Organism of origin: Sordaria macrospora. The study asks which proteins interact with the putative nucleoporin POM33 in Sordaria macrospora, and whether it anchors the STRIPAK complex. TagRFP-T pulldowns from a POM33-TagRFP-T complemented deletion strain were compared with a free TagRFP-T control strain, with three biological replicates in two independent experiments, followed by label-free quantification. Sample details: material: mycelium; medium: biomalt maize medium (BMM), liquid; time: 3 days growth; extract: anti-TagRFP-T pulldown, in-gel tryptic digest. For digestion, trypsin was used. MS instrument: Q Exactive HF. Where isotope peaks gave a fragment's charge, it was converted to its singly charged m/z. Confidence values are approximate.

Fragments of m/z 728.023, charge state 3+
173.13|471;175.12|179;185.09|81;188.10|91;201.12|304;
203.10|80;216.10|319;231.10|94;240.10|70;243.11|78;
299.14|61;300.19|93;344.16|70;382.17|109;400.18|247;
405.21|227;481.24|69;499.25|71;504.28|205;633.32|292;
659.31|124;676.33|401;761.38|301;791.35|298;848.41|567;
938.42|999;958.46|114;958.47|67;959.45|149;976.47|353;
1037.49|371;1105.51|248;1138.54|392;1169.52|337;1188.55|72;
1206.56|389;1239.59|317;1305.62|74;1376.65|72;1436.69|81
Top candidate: SIVTNQYAVTEQSQEVTER
How sure: very high
Mods: none; Explained intensity: 54%; Backbone bonds with an ion: 13 of 18; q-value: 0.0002; From protein: Endoplasmic reticulum-Golgi intermediate compartment protein (SMACR_05593, A0A8S8ZJM1); Residues: 280-298; Organism: Sordaria macrospora; Measured neutral mass: 2181.047 Da; Stretches of unproven order: S1-I2, T4-Y7, T17-E18
Peak annotations:
173.13|471 a2;175.12|179 y1;185.09|81 none;188.10|91 int. TN-CO;201.12|304 b2;
203.10|80 int. TE-CO;216.10|319 int. TN;231.10|94 int. TE;240.10|70 none;243.11|78 int. NQ;
299.14|61 none;300.19|93 b3;344.16|70 int. TNQ;382.17|109 none;400.18|247 none;
405.21|227 y3;481.24|69 none;499.25|71 none;504.28|205 y4;633.32|292 y5;
659.31|124 none;676.33|401 none;761.38|301 y6;791.35|298 none;848.41|567 y7;
938.42|999 none;958.46|114 y8-H2O;958.47|67 none;959.45|149 y8-NH3;976.47|353 y8;
1037.49|371 none;1105.51|248 y9;1138.54|392 none;1169.52|337 none;1188.55|72 y10-H2O;
1206.56|389 y10;1239.59|317 none;1305.62|74 y11;1376.65|72 y12;1436.69|81 none